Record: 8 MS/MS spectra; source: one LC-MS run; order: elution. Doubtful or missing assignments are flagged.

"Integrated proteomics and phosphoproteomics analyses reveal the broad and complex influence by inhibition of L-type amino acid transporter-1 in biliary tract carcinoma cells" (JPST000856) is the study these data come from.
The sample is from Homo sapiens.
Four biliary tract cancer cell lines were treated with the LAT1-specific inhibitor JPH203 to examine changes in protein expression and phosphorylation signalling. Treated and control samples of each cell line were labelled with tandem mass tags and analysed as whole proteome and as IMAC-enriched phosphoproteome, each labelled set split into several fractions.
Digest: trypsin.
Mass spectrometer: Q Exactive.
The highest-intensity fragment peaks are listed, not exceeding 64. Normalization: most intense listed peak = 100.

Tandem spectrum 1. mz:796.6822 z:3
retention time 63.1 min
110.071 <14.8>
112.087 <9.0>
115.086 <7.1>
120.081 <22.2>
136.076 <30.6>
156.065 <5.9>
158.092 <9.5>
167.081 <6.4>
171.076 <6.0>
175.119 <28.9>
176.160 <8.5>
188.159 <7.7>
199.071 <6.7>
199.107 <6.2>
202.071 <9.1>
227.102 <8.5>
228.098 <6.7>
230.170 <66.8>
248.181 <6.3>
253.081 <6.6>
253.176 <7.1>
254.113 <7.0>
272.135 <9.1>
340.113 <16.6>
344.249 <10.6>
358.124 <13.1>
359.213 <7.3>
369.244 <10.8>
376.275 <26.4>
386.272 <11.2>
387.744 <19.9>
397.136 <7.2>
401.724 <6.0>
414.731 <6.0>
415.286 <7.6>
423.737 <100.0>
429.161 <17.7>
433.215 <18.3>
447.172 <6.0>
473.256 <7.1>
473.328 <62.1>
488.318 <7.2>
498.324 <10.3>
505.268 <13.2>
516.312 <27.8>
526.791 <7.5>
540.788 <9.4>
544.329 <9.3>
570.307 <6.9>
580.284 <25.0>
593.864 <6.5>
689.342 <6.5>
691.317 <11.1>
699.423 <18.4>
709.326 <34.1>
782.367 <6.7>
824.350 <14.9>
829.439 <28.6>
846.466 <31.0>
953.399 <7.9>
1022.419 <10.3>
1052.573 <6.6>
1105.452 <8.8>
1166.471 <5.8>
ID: [+229.1629]-RFPTDYASTS[+79.9663]EDEFGSNR - 70% / [+229.1629]-RFPTDYAST[+79.9663]SEDEFGSNR - 15% / [+229.1629]-RFPTDYAS[+79.9663]TSEDEFGSNR - 15%
From protein: Centrosomal protein of 170 kDa (CEP170, Q5SW79)
Identified fragments under the best match:
110.071 <14.8> (none)
112.087 <9.0> (immonium R-NH3)
115.086 <7.1> (none)
120.081 <22.2> (immonium F)
136.076 <30.6> (immonium Y)
156.065 <5.9> (none)
158.092 <9.5> (y1-NH3)
167.081 <6.4> (none)
171.076 <6.0> (none)
175.119 <28.9> (y1)
176.160 <8.5> (none)
188.159 <7.7> (none)
199.071 <6.7> (none)
199.107 <6.2> (int PT)
202.071 <9.1> (none)
227.102 <8.5> (none)
228.098 <6.7> (none)
230.170 <66.8> (intact tag)
248.181 <6.3> (none)
253.081 <6.6> (none)
253.176 <7.1> (none)
254.113 <7.0> (none)
272.135 <9.1> (y2-NH3)
340.113 <16.6> (none)
344.249 <10.6> (none)
358.124 <13.1> (none)
359.213 <7.3> (none)
369.244 <10.8> (none)
376.275 <26.4> (none)
386.272 <11.2> (b1)
387.744 <19.9> (none)
397.136 <7.2> (none)
401.724 <6.0> (none)
414.731 <6.0> (b5-H2O^2+)
415.286 <7.6> (none)
423.737 <100.0> (b5^2+)
429.161 <17.7> (none)
433.215 <18.3> (y4)
447.172 <6.0> (none)
473.256 <7.1> (none)
473.328 <62.1> (none)
488.318 <7.2> (none)
498.324 <10.3> (none)
505.268 <13.2> (b6^2+)
516.312 <27.8> (b2-NH3)
526.791 <7.5> (none)
540.788 <9.4> (b7^2+)
544.329 <9.3> (none)
570.307 <6.9> (none)
580.284 <25.0> (y5)
593.864 <6.5> (none)
689.342 <6.5> (none)
691.317 <11.1> (y6-H2O)
699.423 <18.4> (none)
709.326 <34.1> (y6)
782.367 <6.7> (none)
824.350 <14.9> (y7)
829.439 <28.6> (b5-NH3)
846.466 <31.0> (b5)
953.399 <7.9> (y8)
1022.419 <10.3> (y9-H3PO4)
1052.573 <6.6> (none)
1105.452 <8.8> (none)
1166.471 <5.8> (none)

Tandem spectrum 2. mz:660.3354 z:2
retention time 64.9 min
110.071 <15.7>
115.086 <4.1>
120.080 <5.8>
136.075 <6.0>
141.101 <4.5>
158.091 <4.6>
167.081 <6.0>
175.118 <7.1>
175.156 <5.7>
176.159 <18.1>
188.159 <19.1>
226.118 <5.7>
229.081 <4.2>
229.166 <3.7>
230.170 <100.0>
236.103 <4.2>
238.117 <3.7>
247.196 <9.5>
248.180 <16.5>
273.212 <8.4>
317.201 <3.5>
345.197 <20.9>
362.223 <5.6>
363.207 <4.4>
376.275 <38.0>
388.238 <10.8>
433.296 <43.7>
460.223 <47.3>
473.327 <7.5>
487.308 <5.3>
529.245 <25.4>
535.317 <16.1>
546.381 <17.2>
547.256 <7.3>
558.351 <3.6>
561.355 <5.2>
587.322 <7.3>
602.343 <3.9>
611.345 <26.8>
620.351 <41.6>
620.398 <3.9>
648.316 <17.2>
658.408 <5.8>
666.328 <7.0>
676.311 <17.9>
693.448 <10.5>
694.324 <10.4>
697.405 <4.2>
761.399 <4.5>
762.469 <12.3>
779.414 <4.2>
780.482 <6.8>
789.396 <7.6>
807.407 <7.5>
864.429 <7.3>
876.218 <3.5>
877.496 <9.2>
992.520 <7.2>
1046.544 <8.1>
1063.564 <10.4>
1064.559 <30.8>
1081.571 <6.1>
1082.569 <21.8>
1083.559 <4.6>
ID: [+229.1629]-DDS[+79.9663]FLGK[+229.1629] - 99%
Modifications: a TMT 6/10/11-plex tag on the N-terminus, phosphorylation on S3 and a TMT 6/10/11-plex tag on K7
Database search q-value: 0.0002
From protein: Alpha-parvin (PARVA, Q9NVD7)
Identified fragments:
110.071 <15.7> (none)
115.086 <4.1> (none)
120.080 <5.8> (immonium F)
136.075 <6.0> (none)
141.101 <4.5> (none)
158.091 <4.6> (none)
167.081 <6.0> (none)
175.118 <7.1> (none)
175.156 <5.7> (none)
176.159 <18.1> (none)
188.159 <19.1> (none)
226.118 <5.7> (none)
229.081 <4.2> (none)
229.166 <3.7> (none)
230.170 <100.0> (intact tag)
236.103 <4.2> (none)
238.117 <3.7> (none)
247.196 <9.5> (none)
248.180 <16.5> (none)
273.212 <8.4> (none)
317.201 <3.5> (a1)
345.197 <20.9> (b1)
362.223 <5.6> (none)
363.207 <4.4> (none)
376.275 <38.0> (y1)
388.238 <10.8> (none)
433.296 <43.7> (y2)
460.223 <47.3> (b2)
473.327 <7.5> (none)
487.308 <5.3> (none)
529.245 <25.4> (b3-H3PO4)
535.317 <16.1> (none)
546.381 <17.2> (y3)
547.256 <7.3> (none)
558.351 <3.6> (none)
561.355 <5.2> (none)
587.322 <7.3> (none)
602.343 <3.9> (none)
611.345 <26.8> (parent-H3PO4^2+)
620.351 <41.6> (none)
620.398 <3.9> (none)
648.316 <17.2> (none)
658.408 <5.8> (none)
666.328 <7.0> (none)
676.311 <17.9> (b4-H3PO4)
693.448 <10.5> (y4)
694.324 <10.4> (none)
697.405 <4.2> (none)
761.399 <4.5> (none)
762.469 <12.3> (y5-H3PO4)
779.414 <4.2> (none)
780.482 <6.8> (none)
789.396 <7.6> (b5-H3PO4)
807.407 <7.5> (none)
864.429 <7.3> (none)
876.218 <3.5> (none)
877.496 <9.2> (y6-H3PO4)
992.520 <7.2> (none)
1046.544 <8.1> (none)
1063.564 <10.4> (none)
1064.559 <30.8> (none)
1081.571 <6.1> (none)
1082.569 <21.8> (none)
1083.559 <4.6> (none)

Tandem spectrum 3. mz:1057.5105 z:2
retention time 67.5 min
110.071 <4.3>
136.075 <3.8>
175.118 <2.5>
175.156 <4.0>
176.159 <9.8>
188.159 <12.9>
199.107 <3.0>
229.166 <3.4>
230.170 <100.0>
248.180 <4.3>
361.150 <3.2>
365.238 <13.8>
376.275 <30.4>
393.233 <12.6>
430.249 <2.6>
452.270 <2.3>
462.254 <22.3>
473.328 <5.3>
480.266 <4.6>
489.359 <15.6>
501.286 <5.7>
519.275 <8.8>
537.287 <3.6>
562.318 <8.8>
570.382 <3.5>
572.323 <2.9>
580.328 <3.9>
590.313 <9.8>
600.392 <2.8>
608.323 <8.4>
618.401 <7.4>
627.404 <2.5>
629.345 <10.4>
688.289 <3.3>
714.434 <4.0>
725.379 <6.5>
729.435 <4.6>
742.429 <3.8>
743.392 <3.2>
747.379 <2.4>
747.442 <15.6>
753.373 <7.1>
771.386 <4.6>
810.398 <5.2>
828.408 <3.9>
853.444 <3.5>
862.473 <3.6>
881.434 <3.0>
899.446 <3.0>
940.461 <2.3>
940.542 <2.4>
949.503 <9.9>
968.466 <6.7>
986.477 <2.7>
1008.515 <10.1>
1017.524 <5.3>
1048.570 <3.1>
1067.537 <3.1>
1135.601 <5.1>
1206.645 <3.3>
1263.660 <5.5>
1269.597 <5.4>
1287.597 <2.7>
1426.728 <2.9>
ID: [+229.1629]-YS[+79.9663]GAYGASVSDEELK[+229.1629] - 99%
Modifications: a TMT 6/10/11-plex tag on the N-terminus, phosphorylation on S2 and a TMT 6/10/11-plex tag on K15
From protein: MICOS complex subunit MIC19 (CHCHD3, Q9NX63)
Identified fragments:
110.071 <4.3> (none)
136.075 <3.8> (immonium Y)
175.118 <2.5> (none)
175.156 <4.0> (none)
176.159 <9.8> (none)
188.159 <12.9> (none)
199.107 <3.0> (none)
229.166 <3.4> (none)
230.170 <100.0> (intact tag)
248.180 <4.3> (none)
361.150 <3.2> (none)
365.238 <13.8> (a1)
376.275 <30.4> (y1)
393.233 <12.6> (b1)
430.249 <2.6> (none)
452.270 <2.3> (none)
462.254 <22.3> (b2-H3PO4)
473.328 <5.3> (none)
480.266 <4.6> (none)
489.359 <15.6> (y2)
501.286 <5.7> (none)
519.275 <8.8> (b3-H3PO4)
537.287 <3.6> (none)
562.318 <8.8> (none)
570.382 <3.5> (none)
572.323 <2.9> (none)
580.328 <3.9> (none)
590.313 <9.8> (b4-H3PO4)
600.392 <2.8> (y3-H2O)
608.323 <8.4> (none)
618.401 <7.4> (y3)
627.404 <2.5> (none)
629.345 <10.4> (none)
688.289 <3.3> (b4)
714.434 <4.0> (none)
725.379 <6.5> (none)
729.435 <4.6> (y4-H2O)
742.429 <3.8> (none)
743.392 <3.2> (none)
747.379 <2.4> (none)
747.442 <15.6> (y4)
753.373 <7.1> (b5-H3PO4)
771.386 <4.6> (none)
810.398 <5.2> (b6-H3PO4)
828.408 <3.9> (none)
853.444 <3.5> (none)
862.473 <3.6> (y5)
881.434 <3.0> (b7-H3PO4)
899.446 <3.0> (none)
940.461 <2.3> (none)
940.542 <2.4> (none)
949.503 <9.9> (y6)
968.466 <6.7> (b8-H3PO4)
986.477 <2.7> (none)
1008.515 <10.1> (parent-H3PO4^2+)
1017.524 <5.3> (none)
1048.570 <3.1> (y7)
1067.537 <3.1> (b9-H3PO4)
1135.601 <5.1> (y8)
1206.645 <3.3> (y9)
1263.660 <5.5> (y10)
1269.597 <5.4> (b11-H3PO4)
1287.597 <2.7> (none)
1426.728 <2.9> (y11)

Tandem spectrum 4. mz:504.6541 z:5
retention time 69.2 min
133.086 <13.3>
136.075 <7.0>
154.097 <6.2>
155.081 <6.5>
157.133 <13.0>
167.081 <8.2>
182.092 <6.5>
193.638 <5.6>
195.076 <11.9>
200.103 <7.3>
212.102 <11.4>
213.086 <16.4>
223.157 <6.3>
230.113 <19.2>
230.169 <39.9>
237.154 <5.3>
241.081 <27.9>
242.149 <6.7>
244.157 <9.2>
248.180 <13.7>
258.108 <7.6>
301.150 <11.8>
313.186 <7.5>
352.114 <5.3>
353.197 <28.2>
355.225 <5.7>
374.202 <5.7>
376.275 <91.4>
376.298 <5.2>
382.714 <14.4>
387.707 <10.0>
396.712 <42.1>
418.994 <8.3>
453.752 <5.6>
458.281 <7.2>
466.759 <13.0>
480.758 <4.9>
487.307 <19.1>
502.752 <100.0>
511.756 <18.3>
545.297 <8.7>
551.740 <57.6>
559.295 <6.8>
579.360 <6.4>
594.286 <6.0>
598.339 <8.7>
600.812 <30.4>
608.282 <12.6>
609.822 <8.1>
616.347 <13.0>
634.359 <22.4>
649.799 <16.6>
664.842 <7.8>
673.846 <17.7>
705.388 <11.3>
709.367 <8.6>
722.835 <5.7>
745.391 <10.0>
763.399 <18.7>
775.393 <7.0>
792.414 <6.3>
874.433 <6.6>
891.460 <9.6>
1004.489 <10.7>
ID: [+229.1629]-RSYS[+79.9663]SPDITQAIQEEEK[+229.1629] - 75% / [+229.1629]-RSYSS[+79.9663]PDITQAIQEEEK[+229.1629] - 20%
From protein: Ubiquitin carboxyl-terminal hydrolase 8 (USP8, P40818)
Identified fragments under the best match:
133.086 <13.3> (none)
136.075 <7.0> (immonium Y)
154.097 <6.2> (none)
155.081 <6.5> (none)
157.133 <13.0> (none)
167.081 <8.2> (none)
182.092 <6.5> (none)
193.638 <5.6> (b1^2+)
195.076 <11.9> (none)
200.103 <7.3> (int QA)
212.102 <11.4> (int TQ-H2O)
213.086 <16.4> (int PD)
223.157 <6.3> (none)
230.113 <19.2> (int TQ)
230.169 <39.9> (intact tag)
237.154 <5.3> (b2^2+)
241.081 <27.9> (none)
242.149 <6.7> (int IQ)
244.157 <9.2> (y2-H2O^2+)
248.180 <13.7> (none)
258.108 <7.6> (int QE)
301.150 <11.8> (int TQA)
313.186 <7.5> (int QAI)
352.114 <5.3> (none)
353.197 <28.2> (b4-H3PO4^2+)
355.225 <5.7> (none)
374.202 <5.7> (none)
376.275 <91.4> (y1)
376.298 <5.2> (none)
382.714 <14.4> (none)
387.707 <10.0> (none)
396.712 <42.1> (b5-H3PO4^2+)
418.994 <8.3> (none)
453.752 <5.6> (none)
458.281 <7.2> (none)
466.759 <13.0> (none)
480.758 <4.9> (none)
487.307 <19.1> (y2-H2O)
502.752 <100.0> (b7-H3PO4^2+)
511.756 <18.3> (none)
545.297 <8.7> (none)
551.740 <57.6> (b7^2+)
559.295 <6.8> (b8-H3PO4^2+)
579.360 <6.4> (none)
594.286 <6.0> (none)
598.339 <8.7> (none)
600.812 <30.4> (none)
608.282 <12.6> (b8^2+)
609.822 <8.1> (b9-H3PO4^2+)
616.347 <13.0> (y3-H2O)
634.359 <22.4> (y3)
649.799 <16.6> (b9-H2O^2+)
664.842 <7.8> (none)
673.846 <17.7> (b10-H3PO4^2+)
705.388 <11.3> (b4-H3PO4)
709.367 <8.6> (b11-H3PO4^2+)
722.835 <5.7> (b10^2+)
745.391 <10.0> (y4-H2O)
763.399 <18.7> (y4)
775.393 <7.0> (none)
792.414 <6.3> (b5-H3PO4)
874.433 <6.6> (y5-NH3)
891.460 <9.6> (y5)
1004.489 <10.7> (b7-H3PO4)

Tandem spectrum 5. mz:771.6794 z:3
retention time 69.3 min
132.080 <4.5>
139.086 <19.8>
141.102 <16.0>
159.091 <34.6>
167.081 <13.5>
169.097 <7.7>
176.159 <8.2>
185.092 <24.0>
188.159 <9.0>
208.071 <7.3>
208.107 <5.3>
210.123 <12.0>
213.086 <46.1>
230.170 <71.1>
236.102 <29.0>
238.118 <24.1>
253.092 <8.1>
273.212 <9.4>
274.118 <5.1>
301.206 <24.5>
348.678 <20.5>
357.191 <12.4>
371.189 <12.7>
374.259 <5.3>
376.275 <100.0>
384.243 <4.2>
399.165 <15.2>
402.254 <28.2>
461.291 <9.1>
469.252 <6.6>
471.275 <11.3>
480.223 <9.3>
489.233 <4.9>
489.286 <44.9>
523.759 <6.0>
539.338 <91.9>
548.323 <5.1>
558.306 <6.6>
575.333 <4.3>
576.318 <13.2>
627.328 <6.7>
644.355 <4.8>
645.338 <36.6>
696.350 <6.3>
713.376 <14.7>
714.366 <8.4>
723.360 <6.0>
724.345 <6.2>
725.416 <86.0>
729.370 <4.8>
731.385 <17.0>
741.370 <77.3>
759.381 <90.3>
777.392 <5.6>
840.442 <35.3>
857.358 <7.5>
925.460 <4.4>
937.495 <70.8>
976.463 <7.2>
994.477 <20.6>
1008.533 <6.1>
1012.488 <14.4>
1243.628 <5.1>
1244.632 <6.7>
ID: [+229.1629]-ATSSS[+79.9663]NPSS[+79.9663]PAPDWYK[+229.1629] - 70% / [+229.1629]-ATSSS[+79.9663]NPS[+79.9663]SPAPDWYK[+229.1629] - 20% / [+229.1629]-ATSSSNPS[+79.9663]S[+79.9663]PAPDWYK[+229.1629] - 10%
From protein: Transcriptional regulator ATRX (ATRX, P46100)
Identified fragments under the best match:
132.080 <4.5> (none)
139.086 <19.8> (none)
141.102 <16.0> (int PA-CO)
159.091 <34.6> (immonium W)
167.081 <13.5> (int PS-H2O)
169.097 <7.7> (int PA)
176.159 <8.2> (none)
185.092 <24.0> (int PS)
188.159 <9.0> (none)
208.071 <7.3> (none)
208.107 <5.3> (none)
210.123 <12.0> (none)
213.086 <46.1> (int PD)
230.170 <71.1> (intact tag)
236.102 <29.0> (none)
238.118 <24.1> (none)
253.092 <8.1> (none)
273.212 <9.4> (a1)
274.118 <5.1> (none)
301.206 <24.5> (b1)
348.678 <20.5> (none)
357.191 <12.4> (none)
371.189 <12.7> (none)
374.259 <5.3> (a2)
376.275 <100.0> (y1)
384.243 <4.2> (b2-H2O)
399.165 <15.2> (int PDW)
402.254 <28.2> (b2)
461.291 <9.1> (a3)
469.252 <6.6> (y5^2+)
471.275 <11.3> (b3-H2O)
480.223 <9.3> (none)
489.233 <4.9> (none)
489.286 <44.9> (b3)
523.759 <6.0> (none)
539.338 <91.9> (y2)
548.323 <5.1> (a4)
558.306 <6.6> (b4-H2O)
575.333 <4.3> (none)
576.318 <13.2> (b4)
627.328 <6.7> (none)
644.355 <4.8> (none)
645.338 <36.6> (b5-H3PO4)
696.350 <6.3> (none)
713.376 <14.7> (none)
714.366 <8.4> (none)
723.360 <6.0> (none)
724.345 <6.2> (none)
725.416 <86.0> (y3)
729.370 <4.8> (none)
731.385 <17.0> (none)
741.370 <77.3> (none)
759.381 <90.3> (b6-H3PO4)
777.392 <5.6> (none)
840.442 <35.3> (y4)
857.358 <7.5> (b6)
925.460 <4.4> (none)
937.495 <70.8> (y5)
976.463 <7.2> (none)
994.477 <20.6> (none)
1008.533 <6.1> (y6)
1012.488 <14.4> (none)
1243.628 <5.1> (none)
1244.632 <6.7> (none)

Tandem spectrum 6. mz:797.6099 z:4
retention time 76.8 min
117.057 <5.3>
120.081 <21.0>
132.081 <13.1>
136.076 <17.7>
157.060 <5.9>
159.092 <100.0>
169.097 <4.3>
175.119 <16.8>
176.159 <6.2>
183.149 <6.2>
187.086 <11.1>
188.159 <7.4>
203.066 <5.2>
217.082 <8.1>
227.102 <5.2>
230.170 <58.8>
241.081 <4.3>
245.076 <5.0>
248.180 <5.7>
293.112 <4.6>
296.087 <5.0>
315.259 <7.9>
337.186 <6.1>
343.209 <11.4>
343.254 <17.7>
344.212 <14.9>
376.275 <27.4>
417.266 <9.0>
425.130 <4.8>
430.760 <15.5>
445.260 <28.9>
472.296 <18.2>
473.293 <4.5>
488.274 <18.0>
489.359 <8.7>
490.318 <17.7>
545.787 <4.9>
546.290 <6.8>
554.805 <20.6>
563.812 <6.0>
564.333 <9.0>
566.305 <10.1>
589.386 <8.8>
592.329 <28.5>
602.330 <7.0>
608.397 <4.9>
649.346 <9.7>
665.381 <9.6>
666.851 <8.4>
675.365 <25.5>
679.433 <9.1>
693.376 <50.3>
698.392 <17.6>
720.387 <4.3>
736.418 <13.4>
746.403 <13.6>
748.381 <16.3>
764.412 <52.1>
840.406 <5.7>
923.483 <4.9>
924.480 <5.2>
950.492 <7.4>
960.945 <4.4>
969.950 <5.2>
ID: [+229.1629]-NTFTAWSDEES[+79.9663]DYEIDDRDVNK[+229.1629] - 85% / [+229.1629]-NTFTAWS[+79.9663]DEESDYEIDDRDVNK[+229.1629] - 15%
Modifications: a TMT 6/10/11-plex tag on the N-terminus, phosphorylation on S11 and a TMT 6/10/11-plex tag on K22
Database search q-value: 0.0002
From protein: La-related protein 1 (LARP1, Q6PKG0)
Identified fragments under the best match:
117.057 <5.3> (none)
120.081 <21.0> (immonium F)
132.081 <13.1> (none)
136.076 <17.7> (immonium Y)
157.060 <5.9> (none)
159.092 <100.0> (immonium W)
169.097 <4.3> (none)
175.119 <16.8> (none)
176.159 <6.2> (none)
183.149 <6.2> (none)
187.086 <11.1> (none)
188.159 <7.4> (none)
203.066 <5.2> (int SD)
217.082 <8.1> (int DE-CO)
227.102 <5.2> (none)
230.170 <58.8> (intact tag)
241.081 <4.3> (none)
245.076 <5.0> (int DE)
248.180 <5.7> (none)
293.112 <4.6> (int YE)
296.087 <5.0> (none)
315.259 <7.9> (none)
337.186 <6.1> (none)
343.209 <11.4> (none)
343.254 <17.7> (none)
344.212 <14.9> (b1)
376.275 <27.4> (y1)
417.266 <9.0> (a2)
425.130 <4.8> (none)
430.760 <15.5> (y5^2+)
445.260 <28.9> (b2)
472.296 <18.2> (none)
473.293 <4.5> (y2-NH3)
488.274 <18.0> (y6^2+)
489.359 <8.7> (none)
490.318 <17.7> (y2)
545.787 <4.9> (y7^2+)
546.290 <6.8> (none)
554.805 <20.6> (none)
563.812 <6.0> (none)
564.333 <9.0> (a3)
566.305 <10.1> (none)
589.386 <8.8> (y3)
592.329 <28.5> (b3)
602.330 <7.0> (y8^2+)
608.397 <4.9> (none)
649.346 <9.7> (none)
665.381 <9.6> (a4)
666.851 <8.4> (y9^2+)
675.365 <25.5> (b4-H2O)
679.433 <9.1> (none)
693.376 <50.3> (b4)
698.392 <17.6> (none)
720.387 <4.3> (none)
736.418 <13.4> (a5)
746.403 <13.6> (b5-H2O)
748.381 <16.3> (y10^2+)
764.412 <52.1> (b5)
840.406 <5.7> (y12-H3PO4^2+)
923.483 <4.9> (none)
924.480 <5.2> (none)
950.492 <7.4> (b6)
960.945 <4.4> (none)
969.950 <5.2> (none)

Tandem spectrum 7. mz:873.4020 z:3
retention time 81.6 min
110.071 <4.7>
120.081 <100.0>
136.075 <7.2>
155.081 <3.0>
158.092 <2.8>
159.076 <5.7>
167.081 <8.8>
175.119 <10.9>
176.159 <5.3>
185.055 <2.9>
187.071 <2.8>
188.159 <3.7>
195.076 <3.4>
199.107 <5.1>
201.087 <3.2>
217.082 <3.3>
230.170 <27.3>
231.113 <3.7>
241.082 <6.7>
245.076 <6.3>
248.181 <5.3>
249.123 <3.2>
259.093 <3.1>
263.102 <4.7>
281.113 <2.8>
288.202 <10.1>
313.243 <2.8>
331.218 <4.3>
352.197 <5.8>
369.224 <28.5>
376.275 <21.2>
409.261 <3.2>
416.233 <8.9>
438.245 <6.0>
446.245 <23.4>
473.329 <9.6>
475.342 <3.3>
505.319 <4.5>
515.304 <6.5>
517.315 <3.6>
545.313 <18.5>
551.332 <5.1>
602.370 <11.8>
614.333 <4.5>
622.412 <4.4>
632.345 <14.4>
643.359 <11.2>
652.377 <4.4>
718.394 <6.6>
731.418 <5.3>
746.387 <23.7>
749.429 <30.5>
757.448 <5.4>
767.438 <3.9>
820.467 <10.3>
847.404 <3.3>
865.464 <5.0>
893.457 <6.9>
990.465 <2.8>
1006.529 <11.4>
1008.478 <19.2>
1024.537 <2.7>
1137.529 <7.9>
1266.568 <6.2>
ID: [+229.1629]-TDVSNFDEEFTGEAPTLS[+79.9663]PPR - 99%
Modifications: a TMT 6/10/11-plex tag on the N-terminus and phosphorylation on S18
From protein: Serine/threonine-protein kinase N1 (PKN1, Q16512)
Identified fragments:
110.071 <4.7> (none)
120.081 <100.0> (immonium F)
136.075 <7.2> (none)
155.081 <3.0> (none)
158.092 <2.8> (y1-NH3)
159.076 <5.7> (int TG)
167.081 <8.8> (none)
175.119 <10.9> (y1)
176.159 <5.3> (none)
185.055 <2.9> (none)
187.071 <2.8> (int GE)
188.159 <3.7> (none)
195.076 <3.4> (none)
199.107 <5.1> (int PT)
201.087 <3.2> (int EA)
217.082 <3.3> (int DE-CO)
230.170 <27.3> (intact tag)
231.113 <3.7> (int FT-H2O)
241.082 <6.7> (int EE-H2O)
245.076 <6.3> (int DE)
248.181 <5.3> (none)
249.123 <3.2> (int FT)
259.093 <3.1> (int EE)
263.102 <4.7> (int FD)
281.113 <2.8> (none)
288.202 <10.1> (none)
313.243 <2.8> (none)
331.218 <4.3> (b1)
352.197 <5.8> (y3-NH3)
369.224 <28.5> (y3)
376.275 <21.2> (none)
409.261 <3.2> (none)
416.233 <8.9> (none)
438.245 <6.0> (y4-H3PO4)
446.245 <23.4> (b2)
473.329 <9.6> (none)
475.342 <3.3> (none)
505.319 <4.5> (none)
515.304 <6.5> (none)
517.315 <3.6> (a3)
545.313 <18.5> (b3)
551.332 <5.1> (y5-H3PO4)
602.370 <11.8> (none)
614.333 <4.5> (b4-H2O)
622.412 <4.4> (none)
632.345 <14.4> (b4)
643.359 <11.2> (none)
652.377 <4.4> (y6-H3PO4)
718.394 <6.6> (a5)
731.418 <5.3> (none)
746.387 <23.7> (b5)
749.429 <30.5> (y7-H3PO4)
757.448 <5.4> (none)
767.438 <3.9> (none)
820.467 <10.3> (y8-H3PO4)
847.404 <3.3> (y7)
865.464 <5.0> (a6)
893.457 <6.9> (b6)
990.465 <2.8> (b7-H2O)
1006.529 <11.4> (y10-H3PO4)
1008.478 <19.2> (b7)
1024.537 <2.7> (none)
1137.529 <7.9> (b8)
1266.568 <6.2> (b9)

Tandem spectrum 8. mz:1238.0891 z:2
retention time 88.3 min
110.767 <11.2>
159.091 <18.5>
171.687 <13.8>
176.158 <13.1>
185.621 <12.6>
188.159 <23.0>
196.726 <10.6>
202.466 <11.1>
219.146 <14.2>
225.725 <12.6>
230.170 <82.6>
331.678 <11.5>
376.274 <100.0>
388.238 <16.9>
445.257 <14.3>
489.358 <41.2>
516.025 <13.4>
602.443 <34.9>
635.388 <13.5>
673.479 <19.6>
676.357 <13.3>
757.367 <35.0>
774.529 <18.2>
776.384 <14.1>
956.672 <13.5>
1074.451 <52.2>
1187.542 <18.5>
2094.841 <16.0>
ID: [+229.1629]-GTGQS[+79.9663]DDSDIWDDTALIK[+229.1629] - 75% / [+229.1629]-GTGQSDDS[+79.9663]DIWDDTALIK[+229.1629] - 25%
From protein: Survival motor neuron protein (SMN1, Q16637)
Identified fragments under the best match:
110.767 <11.2> (none)
159.091 <18.5> (immonium W)
171.687 <13.8> (none)
176.158 <13.1> (none)
185.621 <12.6> (none)
188.159 <23.0> (none)
196.726 <10.6> (none)
202.466 <11.1> (none)
219.146 <14.2> (none)
225.725 <12.6> (none)
230.170 <82.6> (intact tag)
331.678 <11.5> (none)
376.274 <100.0> (y1)
388.238 <16.9> (b2)
445.257 <14.3> (b3)
489.358 <41.2> (y2)
516.025 <13.4> (none)
602.443 <34.9> (y3)
635.388 <13.5> (none)
673.479 <19.6> (y4)
676.357 <13.3> (none)
757.367 <35.0> (b6-H3PO4)
774.529 <18.2> (y5)
776.384 <14.1> (none)
956.672 <13.5> (none)
1074.451 <52.2> (b9-H3PO4)
1187.542 <18.5> (b10-H3PO4)
2094.841 <16.0> (none)